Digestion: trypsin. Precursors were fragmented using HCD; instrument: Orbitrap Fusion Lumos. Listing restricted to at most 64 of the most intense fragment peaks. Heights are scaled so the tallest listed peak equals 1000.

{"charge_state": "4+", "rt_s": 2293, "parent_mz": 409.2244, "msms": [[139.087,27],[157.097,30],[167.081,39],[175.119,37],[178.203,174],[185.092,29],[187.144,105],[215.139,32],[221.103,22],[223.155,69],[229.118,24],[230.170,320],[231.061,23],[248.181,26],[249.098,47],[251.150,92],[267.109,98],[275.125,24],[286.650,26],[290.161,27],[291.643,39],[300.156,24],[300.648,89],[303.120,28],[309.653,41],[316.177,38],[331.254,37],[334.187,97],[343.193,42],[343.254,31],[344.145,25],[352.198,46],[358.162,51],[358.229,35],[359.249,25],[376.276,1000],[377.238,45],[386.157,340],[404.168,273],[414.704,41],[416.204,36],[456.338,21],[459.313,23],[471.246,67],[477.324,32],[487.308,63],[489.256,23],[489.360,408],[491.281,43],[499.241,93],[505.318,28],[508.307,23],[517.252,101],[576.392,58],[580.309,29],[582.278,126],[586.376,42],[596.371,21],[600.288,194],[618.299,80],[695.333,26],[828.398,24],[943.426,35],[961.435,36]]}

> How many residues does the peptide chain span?
It contains 12 residues.

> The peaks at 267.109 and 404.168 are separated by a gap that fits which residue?
The gap is 137.059, which matches histidine (H), residue mass 137.059.

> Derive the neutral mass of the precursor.
1632.868 Da, found by subtracting 1.00728 from the m/z and multiplying the difference by 4.

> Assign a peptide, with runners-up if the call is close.
EHHITIDDPSLK(+229.16) (99%)

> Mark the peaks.
y1 +K(+229.16) (376.276), y2 +L (489.360), y3 +S (576.392), b2 +EH (267.109), b3 +H (404.168), b4 +I (517.252), b5 +T (618.299), b5++ (309.653), b8 +IDD (961.435), y1-NH3 (359.249), b2-H2O (249.098), b3-H2O (386.157), b4-H2O (499.241), b5-H2O (600.288), b5-H2O++ (300.648), b7-H2O (828.398), b7-H2O++ (414.704), b8-H2O (943.426), a4 (489.256), internal-PS-CO (157.097), internal-PS-H2O (167.081), internal-PS (185.092), internal-IT-CO (187.144), internal-IT (215.139), internal-HI-CO (223.155), internal-ID (229.118), internal-DD (231.061), internal-HI (251.150), internal-HH (275.125), internal-HIT-H2O (334.187), internal-IDD (344.145), internal-HIT (352.198), intact tag (230.170)

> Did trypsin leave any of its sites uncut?
It has none.

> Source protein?
Protein mono-ADP-ribosyltransferase PARP3 (Parp3, Q3ULW8), residues 449 to 460.

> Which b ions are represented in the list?
b2, b3, b4, b5 and b8.

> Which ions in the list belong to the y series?
y1, y2 and y3.